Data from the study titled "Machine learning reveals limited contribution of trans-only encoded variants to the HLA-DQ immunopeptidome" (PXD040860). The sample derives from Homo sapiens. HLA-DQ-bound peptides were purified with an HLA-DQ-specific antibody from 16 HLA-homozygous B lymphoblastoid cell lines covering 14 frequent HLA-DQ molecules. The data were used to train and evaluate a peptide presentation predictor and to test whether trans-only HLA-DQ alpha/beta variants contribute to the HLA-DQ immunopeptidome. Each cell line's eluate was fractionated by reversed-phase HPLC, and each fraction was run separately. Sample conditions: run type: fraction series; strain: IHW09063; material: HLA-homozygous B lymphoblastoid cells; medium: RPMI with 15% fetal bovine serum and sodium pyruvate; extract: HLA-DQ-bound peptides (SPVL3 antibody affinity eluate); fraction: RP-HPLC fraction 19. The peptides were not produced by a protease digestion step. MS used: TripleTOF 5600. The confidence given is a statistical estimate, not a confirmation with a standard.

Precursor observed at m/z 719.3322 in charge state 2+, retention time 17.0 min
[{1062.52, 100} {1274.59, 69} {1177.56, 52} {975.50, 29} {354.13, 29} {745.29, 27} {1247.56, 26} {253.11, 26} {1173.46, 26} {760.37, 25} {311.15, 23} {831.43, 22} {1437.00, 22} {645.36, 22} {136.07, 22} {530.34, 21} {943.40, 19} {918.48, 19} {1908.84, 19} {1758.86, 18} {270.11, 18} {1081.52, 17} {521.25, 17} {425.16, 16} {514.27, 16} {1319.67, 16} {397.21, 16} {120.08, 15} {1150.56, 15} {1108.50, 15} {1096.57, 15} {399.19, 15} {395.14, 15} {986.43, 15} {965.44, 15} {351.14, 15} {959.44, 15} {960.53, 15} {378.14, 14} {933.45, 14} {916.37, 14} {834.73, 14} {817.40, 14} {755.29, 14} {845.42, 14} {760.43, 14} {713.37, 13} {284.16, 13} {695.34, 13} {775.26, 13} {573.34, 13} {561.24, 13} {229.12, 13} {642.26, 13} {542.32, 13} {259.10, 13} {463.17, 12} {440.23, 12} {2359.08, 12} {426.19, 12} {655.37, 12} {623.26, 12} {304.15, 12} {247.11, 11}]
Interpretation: YPDSGSADDERIL
Estimated confidence: 99%
Other possibilities: nothing close
Modifications: none
Theoretical neutral mass: 1436.6420 Da
Share of listed intensity explained: 33%
Bonds covered: 9 of 12
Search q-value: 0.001
Protein match: Lysosomal cobalamin transporter ABCD4 (ABCD4, O14678)
Residues: 482-494
Assigned peaks: {"y10": 1062.52, "y12": 1274.59, "y11": 1177.56, "y9": 975.50, "y6": 760.37, "y7": 831.43, "y5": 645.36, "a1": 136.07, "y4": 530.34, "y8": 918.48, "int DERI": 514.27, "b4": 463.17}